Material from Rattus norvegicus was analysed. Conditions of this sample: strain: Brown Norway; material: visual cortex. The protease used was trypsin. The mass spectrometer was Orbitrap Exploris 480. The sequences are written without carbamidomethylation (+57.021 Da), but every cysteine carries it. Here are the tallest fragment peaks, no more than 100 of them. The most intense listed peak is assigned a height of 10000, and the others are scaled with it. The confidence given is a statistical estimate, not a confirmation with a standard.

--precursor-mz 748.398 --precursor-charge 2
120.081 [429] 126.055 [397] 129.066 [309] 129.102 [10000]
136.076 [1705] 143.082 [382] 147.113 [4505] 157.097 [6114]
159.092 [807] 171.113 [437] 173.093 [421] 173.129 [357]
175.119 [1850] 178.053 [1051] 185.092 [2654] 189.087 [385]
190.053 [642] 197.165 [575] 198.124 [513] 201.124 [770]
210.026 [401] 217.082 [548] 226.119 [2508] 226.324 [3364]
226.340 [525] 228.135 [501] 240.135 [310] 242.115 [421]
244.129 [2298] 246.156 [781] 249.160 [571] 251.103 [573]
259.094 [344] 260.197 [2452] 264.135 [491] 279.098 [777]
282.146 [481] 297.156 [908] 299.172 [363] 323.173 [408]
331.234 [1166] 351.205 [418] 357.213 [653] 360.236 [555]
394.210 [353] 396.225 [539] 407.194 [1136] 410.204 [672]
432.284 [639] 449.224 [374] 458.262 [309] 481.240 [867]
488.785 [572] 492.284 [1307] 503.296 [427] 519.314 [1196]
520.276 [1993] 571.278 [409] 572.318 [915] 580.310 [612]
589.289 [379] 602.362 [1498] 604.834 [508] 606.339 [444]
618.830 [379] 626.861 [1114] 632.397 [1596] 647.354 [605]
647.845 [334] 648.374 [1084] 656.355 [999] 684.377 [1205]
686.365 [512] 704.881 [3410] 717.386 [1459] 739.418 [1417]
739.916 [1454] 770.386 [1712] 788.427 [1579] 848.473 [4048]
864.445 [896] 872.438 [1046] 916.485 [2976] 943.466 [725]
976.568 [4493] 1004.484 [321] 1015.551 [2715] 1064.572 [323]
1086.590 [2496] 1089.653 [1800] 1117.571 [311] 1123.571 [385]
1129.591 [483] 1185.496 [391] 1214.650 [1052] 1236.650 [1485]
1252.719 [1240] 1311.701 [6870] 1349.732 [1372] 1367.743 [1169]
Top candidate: SPPQAVQADVSLQR
Confidence in the match: 99%
Other possibilities: none in contention
Mods: none
Formula: C63H106N20O22
Calculated mass: 1494.7791 Da
Intensity explained: 34%
Cleavages seen: 11 of 13
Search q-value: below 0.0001
Order not fixed by the main ion series: S11-Q13
Peaks accounted for: 175.119 is y1 | 503.296 is y4 | 602.362 is y5 | 717.386 is y6 | 788.427 is y7 | 916.485 is y8 | 1015.551 is y9 | 1086.590 is y10 | 1214.650 is y11 | 1311.701 is y12 | 656.355 is y12^2+ | 704.881 is y13^2+ | 185.092 is b2 | 282.146 is b3 | 410.204 is b4 | 481.240 is b5 | 580.310 is b6 | 647.354 is y12-H2O^2+ | 647.845 is y12-NH3^2+ | 264.135 is b3-H2O | 157.097 is a2 | 297.156 is PQA internal | 299.172 is QAV internal | 323.173 is PPQ internal | 394.210 is PPQA internal | 396.225 is PQAV internal
Looks chimeric with: KDYLKTDISTALK/2 at m/z 748.42, with 147.113 is y1 | 244.129 is b2 | 260.197 is y2 | 331.234 is y3 | 407.194 is b3 | 432.284 is y4 | 519.314 is y5 | 520.276 is b4 | 632.397 is y6 | 648.374 is b5 | 848.473 is y8 | 864.445 is b7 | 976.568 is y9 | 1089.653 is y10 | 1236.650 is b11 | 1252.719 is y11 | 1349.732 is b12 | 1367.743 is y12